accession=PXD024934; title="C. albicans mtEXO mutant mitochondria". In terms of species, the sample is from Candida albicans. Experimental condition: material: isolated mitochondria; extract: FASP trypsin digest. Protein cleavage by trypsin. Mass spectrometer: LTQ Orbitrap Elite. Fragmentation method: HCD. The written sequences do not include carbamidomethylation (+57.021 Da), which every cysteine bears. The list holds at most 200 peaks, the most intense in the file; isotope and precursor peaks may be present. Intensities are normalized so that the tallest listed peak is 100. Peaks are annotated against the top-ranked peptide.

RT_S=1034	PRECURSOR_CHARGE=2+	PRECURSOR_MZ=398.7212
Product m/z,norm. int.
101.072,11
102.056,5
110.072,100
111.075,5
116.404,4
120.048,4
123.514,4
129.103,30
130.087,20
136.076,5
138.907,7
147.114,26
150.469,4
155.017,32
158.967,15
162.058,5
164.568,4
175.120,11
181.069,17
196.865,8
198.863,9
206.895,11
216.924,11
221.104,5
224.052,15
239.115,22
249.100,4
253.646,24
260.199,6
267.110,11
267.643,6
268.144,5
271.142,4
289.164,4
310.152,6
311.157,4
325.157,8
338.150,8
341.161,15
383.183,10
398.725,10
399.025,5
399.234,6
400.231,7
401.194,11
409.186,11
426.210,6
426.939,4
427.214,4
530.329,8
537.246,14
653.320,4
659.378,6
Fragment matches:
immonium Q	101.072
immonium E	102.056
immonium H	110.072
immonium H isotope	111.075
y1-H2O	129.103
y1-NH3	130.087
y1	147.114
a2	239.115
b2-H2O	249.100
y2	260.199
b2	267.110
internal AAQ	271.142
a3	310.152
b3	338.150
precursor++	398.725
b4	409.186
y5	530.329
b5	537.246
y6	659.378
Likeliest peptide: HEAAQLK 99%
PTMs: none; Molecular formula: C34H57N11O11; Monoisotopic mass: 795.4239 Da; Precursor mass error: +4.9 ppm; Matched intensity: 51%; Protein match: ATPase inhibitor, mitochondrial (CAALFM_C104360CA, A0A1D8PD97); Position in protein: 50-56; Species: Candida albicans; Precursor neutral mass: 795.428 Da